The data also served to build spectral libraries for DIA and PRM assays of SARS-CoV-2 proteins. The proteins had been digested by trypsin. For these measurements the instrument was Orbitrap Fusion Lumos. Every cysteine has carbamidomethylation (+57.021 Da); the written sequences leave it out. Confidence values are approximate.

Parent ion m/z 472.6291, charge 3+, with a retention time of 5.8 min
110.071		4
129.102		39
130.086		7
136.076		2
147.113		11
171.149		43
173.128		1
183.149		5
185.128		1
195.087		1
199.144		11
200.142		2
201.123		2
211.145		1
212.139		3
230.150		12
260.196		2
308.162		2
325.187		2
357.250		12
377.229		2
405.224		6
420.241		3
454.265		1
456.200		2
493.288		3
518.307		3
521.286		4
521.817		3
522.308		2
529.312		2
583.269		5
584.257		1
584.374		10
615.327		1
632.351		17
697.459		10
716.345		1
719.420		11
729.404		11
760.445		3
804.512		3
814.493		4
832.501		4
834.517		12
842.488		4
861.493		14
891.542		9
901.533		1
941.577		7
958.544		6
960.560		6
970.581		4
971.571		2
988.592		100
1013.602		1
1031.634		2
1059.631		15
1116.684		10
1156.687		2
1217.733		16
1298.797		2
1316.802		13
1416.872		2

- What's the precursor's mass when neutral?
  1414.865 Da [(m/z − 1.00728) × 3].

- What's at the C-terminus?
  K (lysine).

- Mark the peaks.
  147.113: y1+
260.196: y2+
357.250: y3+
584.374: y5+
697.459: y6+
834.517: y7+
891.542: y8+
988.592: y9+
1116.684: y10+
1217.733: y11+
1316.802: y12+
199.144: b2+
719.420: b7+
832.501: b8+
1059.631: b10+
1156.687: b11+
129.102: y1-H2O+
130.086: y1-NH3+
454.265: y4-NH3+
971.571: y9-NH3+
1298.797: y12-H2O+
814.493: b8-H2O+
171.149: a2+
804.512: a8+
1031.634: a10+
173.128: internal VT-CO
183.149: internal PI-CO
195.087: internal GH
201.123: internal VT
211.145: internal PI
212.139: internal TK-H2O
230.150: internal TK
325.187: internal INP
405.224: internal PGHI
518.307: internal PGHII
632.351: internal PGHIIN
110.071: imm(H)

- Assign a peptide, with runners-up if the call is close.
  VVTKPGHIINPIK, probability 0.99